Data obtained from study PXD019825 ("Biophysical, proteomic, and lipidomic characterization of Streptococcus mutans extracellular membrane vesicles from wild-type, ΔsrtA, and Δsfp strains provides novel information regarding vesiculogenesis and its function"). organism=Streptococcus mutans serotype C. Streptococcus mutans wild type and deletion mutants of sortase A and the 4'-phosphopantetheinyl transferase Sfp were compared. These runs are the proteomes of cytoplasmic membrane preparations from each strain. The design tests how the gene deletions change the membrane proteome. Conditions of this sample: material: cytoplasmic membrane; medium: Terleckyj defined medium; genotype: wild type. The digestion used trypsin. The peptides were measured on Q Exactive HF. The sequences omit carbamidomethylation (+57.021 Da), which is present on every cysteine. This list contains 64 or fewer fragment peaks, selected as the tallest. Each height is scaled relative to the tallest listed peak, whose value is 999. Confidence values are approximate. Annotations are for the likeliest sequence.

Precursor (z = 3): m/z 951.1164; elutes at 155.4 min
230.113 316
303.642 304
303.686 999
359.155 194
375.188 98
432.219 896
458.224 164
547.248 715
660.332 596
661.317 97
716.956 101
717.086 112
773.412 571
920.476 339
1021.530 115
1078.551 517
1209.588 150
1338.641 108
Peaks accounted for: 432.219 is y4, 547.248 is y5, 660.332 is y6, 773.412 is y7, 920.476 is y8, 1021.530 is y9, 1078.551 is y10, 1209.588 is y11, 1338.641 is y12, 230.113 is b2, 359.155 is b3, 458.224 is b4
Leading candidate: TQEVFFGDFPLMTEMGTFIIN[+0.9840]GAER (secure, 99%)
PTMs: deamidation on N21; Formula: C129H191N29O40S2; Precursor error: +1.0 ppm; Share of listed intensity explained: 73%; Organism: Streptococcus mutans; Order not fixed by the main ion series: T1-Q2, F5-T13, G22-R25